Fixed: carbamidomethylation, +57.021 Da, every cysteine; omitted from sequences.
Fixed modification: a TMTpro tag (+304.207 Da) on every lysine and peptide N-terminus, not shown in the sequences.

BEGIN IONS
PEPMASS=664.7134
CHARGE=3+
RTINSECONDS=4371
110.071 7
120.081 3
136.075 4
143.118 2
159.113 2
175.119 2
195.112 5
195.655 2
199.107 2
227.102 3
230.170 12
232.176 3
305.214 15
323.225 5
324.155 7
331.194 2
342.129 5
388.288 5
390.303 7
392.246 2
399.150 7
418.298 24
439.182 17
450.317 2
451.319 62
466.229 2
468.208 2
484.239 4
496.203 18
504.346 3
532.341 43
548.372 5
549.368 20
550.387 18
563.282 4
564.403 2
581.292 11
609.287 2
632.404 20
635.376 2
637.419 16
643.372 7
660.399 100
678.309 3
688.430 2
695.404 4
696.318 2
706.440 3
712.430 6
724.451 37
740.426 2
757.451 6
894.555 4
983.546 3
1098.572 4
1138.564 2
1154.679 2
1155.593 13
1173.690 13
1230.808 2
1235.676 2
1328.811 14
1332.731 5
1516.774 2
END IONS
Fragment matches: 451.319 y1 +K, 550.387 y2 +V, 637.419 y3 +S, 724.451 y4 +S, 894.555 y6 +GI, 1235.676 y9 +PED, 1332.731 y10 +P, 418.298 b1 +L, 532.341 b2 +N, 660.399 b3 +Q, 757.451 b4 +P, 983.546 b6 +PE, 1098.572 b7 +D, 1155.593 b8 +G, 706.440 y4-H2O, 643.372 b3-NH3, 740.426 b4-NH3, 1138.564 b8-NH3, 390.303 a1, 504.346 a2, 632.404 a3, 195.112 internal PP, 199.107 internal PE-CO, 227.102 internal PE, 324.155 internal PPE, 342.129 internal PED, 399.150 internal PEDG, 439.182 internal PPED, 496.203 internal PPEDG, 609.287 internal PPEDGI, 305.214 intact tag
Hits:
  LNQPPEDGISSVK - very high, 99%
Elemental formula: C75[13C]14H148N18[15N]4O28
Mass error: -0.0 ppm
Intensity explained: 75%
Bonds covered: 11 of 12
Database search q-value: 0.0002
Protein match: Mitotic checkpoint protein BUB3 (Bub3, Q9WVA3)
Observed mass: 1991.118 Da

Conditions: Organism of origin: Mus musculus. Sample details: material: chondrocytes; extract: total protein (unenriched); fraction: 03. Proteins were cut into peptides with trypsin. The mass spectrometer used for acquisition was Orbitrap Fusion Lumos.